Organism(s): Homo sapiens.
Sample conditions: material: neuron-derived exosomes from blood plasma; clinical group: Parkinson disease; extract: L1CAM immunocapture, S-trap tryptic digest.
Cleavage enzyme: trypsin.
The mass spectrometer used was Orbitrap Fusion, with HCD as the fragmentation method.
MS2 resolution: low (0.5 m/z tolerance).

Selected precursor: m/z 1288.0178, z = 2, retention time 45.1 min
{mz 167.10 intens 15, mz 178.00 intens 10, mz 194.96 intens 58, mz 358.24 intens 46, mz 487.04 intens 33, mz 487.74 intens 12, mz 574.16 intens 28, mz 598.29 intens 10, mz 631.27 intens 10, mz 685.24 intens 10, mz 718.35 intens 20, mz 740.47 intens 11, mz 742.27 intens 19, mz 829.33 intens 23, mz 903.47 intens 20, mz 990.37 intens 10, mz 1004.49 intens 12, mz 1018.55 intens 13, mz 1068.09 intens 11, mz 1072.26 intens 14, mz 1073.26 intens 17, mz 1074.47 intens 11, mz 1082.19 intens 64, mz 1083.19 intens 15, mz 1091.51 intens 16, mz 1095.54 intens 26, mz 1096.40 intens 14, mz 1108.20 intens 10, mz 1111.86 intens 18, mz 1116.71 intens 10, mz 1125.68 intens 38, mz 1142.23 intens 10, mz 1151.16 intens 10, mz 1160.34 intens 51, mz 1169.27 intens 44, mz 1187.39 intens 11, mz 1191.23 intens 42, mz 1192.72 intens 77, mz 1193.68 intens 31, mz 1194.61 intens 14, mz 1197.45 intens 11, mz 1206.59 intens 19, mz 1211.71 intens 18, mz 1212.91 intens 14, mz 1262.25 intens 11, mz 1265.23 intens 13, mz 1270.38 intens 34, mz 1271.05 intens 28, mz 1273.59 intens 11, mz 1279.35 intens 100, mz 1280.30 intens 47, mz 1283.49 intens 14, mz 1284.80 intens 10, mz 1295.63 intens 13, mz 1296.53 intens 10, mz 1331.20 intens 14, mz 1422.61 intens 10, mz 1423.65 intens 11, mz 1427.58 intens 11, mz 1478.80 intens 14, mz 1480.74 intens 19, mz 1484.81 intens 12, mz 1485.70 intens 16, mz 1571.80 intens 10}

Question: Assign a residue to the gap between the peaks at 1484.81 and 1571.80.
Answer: The observed gap, 86.99, agrees with the residue mass of serine (S), 87.03.

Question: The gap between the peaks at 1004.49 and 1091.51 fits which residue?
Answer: The distance between the peaks is 87.02, which fits the residue mass of serine (S), 87.03.

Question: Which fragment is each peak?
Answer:
m/z 167.10: a2
m/z 194.96: b2
m/z 358.24: b3
m/z 487.04: b4
m/z 574.16: b5
m/z 598.29: y6
m/z 631.27: b6
m/z 685.24: y7
m/z 718.35: b7
m/z 742.27: y8
m/z 829.33: y9
m/z 903.47: b9
m/z 1004.49: b10
m/z 1082.19: b22^2
m/z 1091.51: b11
m/z 1095.54: y11
m/z 1096.40: y11 M+1
m/z 1125.68: b23^2
m/z 1169.27: b24^2
m/z 1191.23: y24^2
m/z 1279.35: precursor-18^2
m/z 1295.63: b13
m/z 1296.53: b13 M+1
m/z 1427.58: y14
m/z 1480.74: b15
m/z 1484.81: y15
m/z 1571.80: y16

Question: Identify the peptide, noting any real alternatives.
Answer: GHYESGSGQTSGFGQHESGSGQSSGY
Confidence: secure, 99%

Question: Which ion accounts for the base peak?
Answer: Identity of m/z 1279.35: precursor-18^2 - the whole peptide after loss of water.

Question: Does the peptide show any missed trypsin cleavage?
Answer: None.

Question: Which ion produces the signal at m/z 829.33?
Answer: The signal at m/z 829.33 corresponds to y9, namely the last 9 residues (SGSGQSSGY), charge 1+.

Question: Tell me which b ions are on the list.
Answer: b2, b3, b4, b5, b6, b7, b9, b10, b11, b13, b15, b22, b23 and b24.